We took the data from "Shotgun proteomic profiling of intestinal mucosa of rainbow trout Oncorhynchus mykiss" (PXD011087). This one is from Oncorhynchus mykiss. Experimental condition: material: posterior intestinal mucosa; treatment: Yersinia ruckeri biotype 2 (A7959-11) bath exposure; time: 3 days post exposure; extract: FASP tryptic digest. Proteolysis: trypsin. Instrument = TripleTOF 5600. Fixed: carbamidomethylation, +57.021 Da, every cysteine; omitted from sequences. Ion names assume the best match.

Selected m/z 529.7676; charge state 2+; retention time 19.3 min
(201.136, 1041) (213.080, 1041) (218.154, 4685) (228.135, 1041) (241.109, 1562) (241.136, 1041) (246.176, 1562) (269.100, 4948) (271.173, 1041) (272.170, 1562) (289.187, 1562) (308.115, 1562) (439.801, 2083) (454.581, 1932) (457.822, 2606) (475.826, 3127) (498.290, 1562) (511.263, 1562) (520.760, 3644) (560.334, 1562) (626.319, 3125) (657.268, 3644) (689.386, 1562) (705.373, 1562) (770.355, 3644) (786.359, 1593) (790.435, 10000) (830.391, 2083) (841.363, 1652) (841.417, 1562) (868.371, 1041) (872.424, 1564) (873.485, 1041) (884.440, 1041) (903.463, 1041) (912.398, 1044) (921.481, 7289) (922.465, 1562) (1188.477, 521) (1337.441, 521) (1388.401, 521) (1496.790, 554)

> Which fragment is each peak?
- 218.154: y2
- 241.109: a2
- 289.187: y3
- 520.760: prec-H2O^2
- 560.334: y6
- 657.268: b6
- 689.386: y7
- 770.355: b7
- 790.435: y8
- 903.463: y9-H2O
- 921.481: y9

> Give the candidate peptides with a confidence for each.
HMTETGLAAK (0.99)

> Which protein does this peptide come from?
Tight junction protein 3 (tjp3, A0A8C7PI00), residues 237 to 246; the same sequence is also encoded elsewhere (other genes: 3).